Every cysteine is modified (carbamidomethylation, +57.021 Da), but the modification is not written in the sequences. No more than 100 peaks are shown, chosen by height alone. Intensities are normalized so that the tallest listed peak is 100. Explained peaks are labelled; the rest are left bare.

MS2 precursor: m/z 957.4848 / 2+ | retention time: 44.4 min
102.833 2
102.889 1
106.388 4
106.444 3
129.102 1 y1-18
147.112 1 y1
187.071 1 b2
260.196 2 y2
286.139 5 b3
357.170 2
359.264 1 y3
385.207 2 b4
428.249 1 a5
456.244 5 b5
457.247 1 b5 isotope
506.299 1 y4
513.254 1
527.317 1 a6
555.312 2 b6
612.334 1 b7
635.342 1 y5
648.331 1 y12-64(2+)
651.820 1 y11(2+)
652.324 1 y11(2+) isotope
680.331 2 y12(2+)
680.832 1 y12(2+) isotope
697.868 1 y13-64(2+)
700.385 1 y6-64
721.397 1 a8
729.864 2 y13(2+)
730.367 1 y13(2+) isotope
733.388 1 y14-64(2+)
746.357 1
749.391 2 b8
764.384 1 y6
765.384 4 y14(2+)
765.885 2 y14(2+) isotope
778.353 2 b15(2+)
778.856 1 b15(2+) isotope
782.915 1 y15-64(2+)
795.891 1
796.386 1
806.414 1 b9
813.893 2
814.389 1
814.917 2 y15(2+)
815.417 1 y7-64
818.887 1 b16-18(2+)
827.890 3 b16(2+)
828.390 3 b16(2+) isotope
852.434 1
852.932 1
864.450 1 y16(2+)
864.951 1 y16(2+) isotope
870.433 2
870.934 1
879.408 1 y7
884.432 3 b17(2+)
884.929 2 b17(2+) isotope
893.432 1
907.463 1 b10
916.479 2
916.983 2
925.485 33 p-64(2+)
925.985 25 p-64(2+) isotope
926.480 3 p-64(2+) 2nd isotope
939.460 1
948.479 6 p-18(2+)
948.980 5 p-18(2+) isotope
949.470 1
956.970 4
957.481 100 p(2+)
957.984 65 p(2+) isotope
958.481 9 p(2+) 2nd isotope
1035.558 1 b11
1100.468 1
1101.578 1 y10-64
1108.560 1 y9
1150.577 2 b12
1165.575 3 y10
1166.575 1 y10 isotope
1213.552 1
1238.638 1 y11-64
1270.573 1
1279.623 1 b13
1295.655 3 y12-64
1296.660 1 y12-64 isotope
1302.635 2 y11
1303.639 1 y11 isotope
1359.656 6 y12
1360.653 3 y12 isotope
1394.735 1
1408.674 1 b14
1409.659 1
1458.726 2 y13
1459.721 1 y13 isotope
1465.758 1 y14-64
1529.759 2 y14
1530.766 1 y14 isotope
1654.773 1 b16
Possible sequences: {"GEVVAVGHGTKDEEM(+15.99)VLK": "very strong, 99%"}
Mods: oxidation on M15
Mass error: -0.7 ppm
Backbone bonds with an ion: 16 of 17
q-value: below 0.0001
Measured neutral mass: 1912.955 Da
Residues the ladder does not order: G1-E2

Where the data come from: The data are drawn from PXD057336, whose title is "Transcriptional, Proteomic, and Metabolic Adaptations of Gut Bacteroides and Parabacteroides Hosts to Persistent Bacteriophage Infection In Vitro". Proteolysis: trypsin. Setup: Orbitrap Exploris 480, HCD.